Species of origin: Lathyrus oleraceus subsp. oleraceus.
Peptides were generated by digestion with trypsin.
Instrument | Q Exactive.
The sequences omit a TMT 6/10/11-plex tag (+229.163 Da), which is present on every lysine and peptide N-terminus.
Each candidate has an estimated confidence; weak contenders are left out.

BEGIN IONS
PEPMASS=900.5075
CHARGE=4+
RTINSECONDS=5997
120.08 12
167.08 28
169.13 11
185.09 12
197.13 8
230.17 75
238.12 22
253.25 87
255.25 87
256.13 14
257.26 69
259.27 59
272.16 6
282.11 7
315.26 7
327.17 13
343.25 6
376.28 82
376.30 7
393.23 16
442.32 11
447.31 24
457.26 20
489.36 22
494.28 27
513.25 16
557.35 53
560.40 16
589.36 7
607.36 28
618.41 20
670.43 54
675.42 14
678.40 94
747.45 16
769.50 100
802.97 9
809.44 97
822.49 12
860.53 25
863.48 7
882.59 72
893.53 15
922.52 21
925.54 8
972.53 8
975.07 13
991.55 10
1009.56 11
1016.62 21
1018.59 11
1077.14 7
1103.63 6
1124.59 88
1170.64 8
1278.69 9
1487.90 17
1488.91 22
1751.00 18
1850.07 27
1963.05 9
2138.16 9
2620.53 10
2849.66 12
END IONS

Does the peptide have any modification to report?
No.

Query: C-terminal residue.
Lysine, symbol K.

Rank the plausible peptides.
YTIAMLSDPSAALSVVFDKDGVLEEIK
Assignment confidence: 99%
Close rivals: none found

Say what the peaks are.
120.08 = Imm-F, 167.08 = PS-H2O internal, 185.09 = PS internal, 230.17 = cleaved tag, 238.12 = PSA-H2O internal, 256.13 = PSA internal, 272.16 = ALS internal, 327.17 = PSAA internal, 376.28 = y_1, 393.23 = b_1, 489.36 = y_2, 494.28 = b_2, 589.36 = b_3-H2O, 607.36 = b_3, 618.41 = y_3, 678.40 = b_4, 747.45 = y_4, 809.44 = b_5, 860.53 = y_5, 922.52 = b_6, 925.54 = y_12^2, 975.07 = y_13^2, 991.55 = b_7-H2O, 1009.56 = b_7, 1016.62 = y_7, 1018.59 = y_14^2, 1124.59 = b_8, 1488.91 = y_9, 1751.00 = y_11, 1850.07 = y_12

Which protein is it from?
Oxidoreductase glyr1 (KIW84_045388, A0A9D5AX55, Pisum sativum), residues 59 to 85.

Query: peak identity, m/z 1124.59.
The peak at m/z 1124.59 is b_8: the first 8 residues (YTIAMLSD), charge 1+.

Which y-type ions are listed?
y1, y2, y3, y4, y5, y7, y9, y11, y12, y13 and y14.

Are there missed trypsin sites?
Missed sites: 1, after K19.